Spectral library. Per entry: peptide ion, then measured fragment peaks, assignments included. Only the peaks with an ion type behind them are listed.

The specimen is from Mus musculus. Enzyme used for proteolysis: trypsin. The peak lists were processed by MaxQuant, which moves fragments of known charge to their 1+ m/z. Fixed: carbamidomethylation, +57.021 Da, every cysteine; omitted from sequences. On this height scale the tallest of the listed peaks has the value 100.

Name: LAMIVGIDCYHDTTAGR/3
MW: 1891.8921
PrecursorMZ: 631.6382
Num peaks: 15
104.0530 32 immonium M
110.0715 20 immonium H
136.0755 50 immonium Y
157.1332 21 a2
175.1190 23 y1
185.1282 34 b2
316.1683 30 b3
505.2730 22 y5
620.2956 31 y6
757.3592 36 y7
1080.4449 33 y9
1195.4761 67 y10
1308.5543 17 y11
1365.5800 100 y12
1464.6488 79 y13
Confidence: 0.99